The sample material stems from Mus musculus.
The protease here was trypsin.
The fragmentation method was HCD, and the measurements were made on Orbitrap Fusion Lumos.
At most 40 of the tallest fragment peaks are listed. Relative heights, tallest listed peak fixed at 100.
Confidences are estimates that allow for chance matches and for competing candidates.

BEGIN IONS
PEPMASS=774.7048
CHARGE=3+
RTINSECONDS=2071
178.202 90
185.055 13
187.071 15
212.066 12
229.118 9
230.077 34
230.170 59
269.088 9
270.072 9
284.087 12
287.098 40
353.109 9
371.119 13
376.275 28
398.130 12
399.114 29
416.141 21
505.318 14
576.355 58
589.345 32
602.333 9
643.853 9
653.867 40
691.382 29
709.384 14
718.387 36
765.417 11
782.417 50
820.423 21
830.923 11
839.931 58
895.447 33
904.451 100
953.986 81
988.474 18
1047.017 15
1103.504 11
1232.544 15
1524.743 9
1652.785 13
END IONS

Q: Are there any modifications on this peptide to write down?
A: Yep: a TMT 6/10/11-plex tag on K11 and a TMT 6/10/11-plex tag on K16.

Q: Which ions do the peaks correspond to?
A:
internal GE 187.071
b2-H2O 212.066
internal EV 229.118
b2 230.077
cleaved tag 230.170
b3-H2O 269.088
b3-NH3 270.072
b3 287.098
y1 376.275
b4-H2O 398.130
b4-NH3 399.114
b4 416.141
y2 505.318
y3 576.355
y6(2+) 589.345
internal K[TMT6plex]ED 602.333
y7(2+) 653.867
y4 691.382
y8-H2O(2+) 709.384
y8(2+) 718.387
y9(2+) 782.417
y5 820.423
y10-H2O(2+) 830.923
y10(2+) 839.931
y11-H2O(2+) 895.447
y11(2+) 904.451
y12(2+) 953.986
y14(2+) 1047.017

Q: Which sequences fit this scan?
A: DNGEVEDQEEK[TMT6plex]EDAEK[TMT6plex]
Match probability: 0.99

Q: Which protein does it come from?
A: SRSF protein kinase 2 (Srpk2, O54781), residues 339 to 354.

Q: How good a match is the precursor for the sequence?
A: Calculated m/z: 774.7044; error: +0.6 ppm.

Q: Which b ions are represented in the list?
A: b2, b3 and b4.